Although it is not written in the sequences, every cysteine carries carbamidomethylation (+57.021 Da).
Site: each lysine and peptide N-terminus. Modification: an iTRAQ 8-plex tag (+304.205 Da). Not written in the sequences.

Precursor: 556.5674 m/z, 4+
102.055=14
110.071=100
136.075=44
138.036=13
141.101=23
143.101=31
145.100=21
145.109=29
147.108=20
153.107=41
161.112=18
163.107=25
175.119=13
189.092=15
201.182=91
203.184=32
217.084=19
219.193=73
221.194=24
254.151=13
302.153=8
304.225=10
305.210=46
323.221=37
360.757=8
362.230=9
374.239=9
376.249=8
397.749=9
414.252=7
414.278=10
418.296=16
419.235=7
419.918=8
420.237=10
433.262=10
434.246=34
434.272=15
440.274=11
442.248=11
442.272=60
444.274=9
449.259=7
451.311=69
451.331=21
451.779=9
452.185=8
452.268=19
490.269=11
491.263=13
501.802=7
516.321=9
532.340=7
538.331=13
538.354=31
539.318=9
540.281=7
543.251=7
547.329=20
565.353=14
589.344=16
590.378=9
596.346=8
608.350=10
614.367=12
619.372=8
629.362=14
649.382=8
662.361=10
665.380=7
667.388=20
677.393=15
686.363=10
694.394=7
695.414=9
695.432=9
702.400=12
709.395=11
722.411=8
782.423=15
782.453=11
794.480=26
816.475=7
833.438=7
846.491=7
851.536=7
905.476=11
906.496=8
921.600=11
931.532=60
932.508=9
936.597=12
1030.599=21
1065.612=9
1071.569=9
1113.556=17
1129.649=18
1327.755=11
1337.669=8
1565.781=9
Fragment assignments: {"451.311": "y1 +K", "538.354": "y2 +S", "667.388": "y3 +E", "782.423": "y4 +D", "442.272": "b1 +H", "539.318": "b2 +P", "596.346": "b3 +G", "695.414": "b4 +V", "794.480": "b5 +V", "397.749": "b5++", "931.532": "b6 +H", "1030.599": "b7 +V", "565.353": "b8++ +V", "629.362": "b9++ +Q", "419.918": "b9+++", "649.382": "y3-H2O", "677.393": "b4-H2O", "414.278": "a1", "254.151": "internal-PGV", "589.344": "internal-PGVVHV", "102.055": "Imm-E", "110.071": "Imm-H", "305.210": "intact tag"}
Best hit: HPGVVHVVQALDESK
P(correct): 99%
Molecular formula: C85[13C]14H163N27[15N]2O28
Calculated mass: 2222.2633 Da
Precursor mass error: -10.2 ppm
Protein: Protein kinase domain-containing protein (Ahy_A10g047996, A0A445B3Z7)
Organism: Arachis hypogaea
Stretches of unproven order: A10-L11

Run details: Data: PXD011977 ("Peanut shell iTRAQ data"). The sample was obtained from Arachis hypogaea. The protease used was trypsin. Instrument = TripleTOF 5600.